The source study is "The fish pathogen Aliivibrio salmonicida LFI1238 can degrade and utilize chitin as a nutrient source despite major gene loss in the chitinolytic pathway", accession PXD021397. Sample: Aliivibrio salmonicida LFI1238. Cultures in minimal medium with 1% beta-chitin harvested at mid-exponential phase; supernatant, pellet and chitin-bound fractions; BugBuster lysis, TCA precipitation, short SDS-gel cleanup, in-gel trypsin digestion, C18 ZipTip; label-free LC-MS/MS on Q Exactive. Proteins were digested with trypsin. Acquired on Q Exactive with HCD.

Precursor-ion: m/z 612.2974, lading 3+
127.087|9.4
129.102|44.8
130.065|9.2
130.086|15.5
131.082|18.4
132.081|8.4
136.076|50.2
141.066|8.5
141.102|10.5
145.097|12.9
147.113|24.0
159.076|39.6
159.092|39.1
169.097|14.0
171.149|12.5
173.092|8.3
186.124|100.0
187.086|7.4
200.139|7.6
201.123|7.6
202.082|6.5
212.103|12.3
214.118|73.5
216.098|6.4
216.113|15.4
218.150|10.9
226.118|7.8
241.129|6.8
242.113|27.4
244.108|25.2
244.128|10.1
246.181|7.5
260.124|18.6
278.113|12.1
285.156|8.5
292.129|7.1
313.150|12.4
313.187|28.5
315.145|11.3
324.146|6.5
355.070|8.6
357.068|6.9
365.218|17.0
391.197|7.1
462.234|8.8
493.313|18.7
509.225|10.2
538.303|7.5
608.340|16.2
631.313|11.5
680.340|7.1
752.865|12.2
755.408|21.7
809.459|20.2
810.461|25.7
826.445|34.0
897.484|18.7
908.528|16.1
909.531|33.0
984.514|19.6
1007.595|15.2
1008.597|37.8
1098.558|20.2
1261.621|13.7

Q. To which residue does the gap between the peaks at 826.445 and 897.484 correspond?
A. For a gap of 71.039, the match is alanine (A), with residue mass 71.037.

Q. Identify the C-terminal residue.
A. Lysine (K).

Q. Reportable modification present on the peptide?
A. None.

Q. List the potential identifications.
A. TGTAGWYNSAAFDKFAK
Match probability: 99%

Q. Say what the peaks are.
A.
ion	m/z
y1-H2O	129.10
y1-NH3	130.09
a2	131.08
Imm-Y	136.08
b2-H2O	141.07
int(TA-CO)	145.10
y1	147.11
b2	159.08
Imm-W	159.09
int(TA)	173.09
y2-H2O	200.14
y2-NH3	201.12
int(NS)	202.08
int(GW-CO)	216.11
y2	218.15
b3-H2O	242.11
int(GW)	244.11
int(DK)	244.13
b3	260.12
int(YN)	278.11
b4-H2O	313.15
int(AGW)	315.15
y3	365.22
int(FDK)	391.20
int(AFDK)	462.23
y4	493.31
y5	608.34
y11++	631.31
y13++	752.87
y6	755.41
y7	826.45
y8	897.48
y9	984.51
y10	1098.56
y11	1261.62

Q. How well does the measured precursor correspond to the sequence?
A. By calculation the m/z is 612.2968, which means an error of +1.0 ppm.

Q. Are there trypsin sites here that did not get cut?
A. 1, located after K14.

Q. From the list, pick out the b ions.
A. b2 and b3.

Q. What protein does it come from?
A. Enoyl-[acyl-carrier-protein] reductase [NADH] (fabV, B6EHQ2), residues 83 to 99.